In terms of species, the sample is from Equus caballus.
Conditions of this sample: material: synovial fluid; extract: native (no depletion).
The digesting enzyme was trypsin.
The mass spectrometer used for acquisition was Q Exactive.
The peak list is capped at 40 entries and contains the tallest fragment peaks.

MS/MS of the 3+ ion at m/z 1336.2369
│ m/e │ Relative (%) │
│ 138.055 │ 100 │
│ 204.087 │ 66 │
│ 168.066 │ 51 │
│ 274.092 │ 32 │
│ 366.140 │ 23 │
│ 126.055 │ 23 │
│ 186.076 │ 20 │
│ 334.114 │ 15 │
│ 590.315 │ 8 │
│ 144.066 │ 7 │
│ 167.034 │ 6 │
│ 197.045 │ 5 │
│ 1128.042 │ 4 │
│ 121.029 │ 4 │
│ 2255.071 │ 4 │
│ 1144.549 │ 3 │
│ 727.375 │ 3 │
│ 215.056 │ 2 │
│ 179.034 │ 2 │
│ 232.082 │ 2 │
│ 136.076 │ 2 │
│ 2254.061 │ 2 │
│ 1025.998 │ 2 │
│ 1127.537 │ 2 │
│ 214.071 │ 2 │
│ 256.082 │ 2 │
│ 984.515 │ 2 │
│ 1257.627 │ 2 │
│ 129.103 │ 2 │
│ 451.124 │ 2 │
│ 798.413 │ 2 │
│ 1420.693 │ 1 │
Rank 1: SSLNQTYIC[Carbamidomethyl]SVAHPASSTK carrying about 1956 Da of N-glycan of unsettled composition (high)
Measured neutral mass: 4005.689 Da
Annotation:
129.103: y1-H2O
136.076: imm Y
138.055: ox HexNAc fragment
144.066: ox HexNAc fragment
168.066: ox HexNAc-2H2O
186.076: ox HexNAc-H2O
204.087: ox HexNAc
366.140: ox HexHexNAc
590.315: y6
727.375: y7
798.413: y8
984.515: y10
1025.998: Y0 2+
1144.549: y11
1257.627: y12
1420.693: y13
2254.061: Y1
2255.071: Y1 13C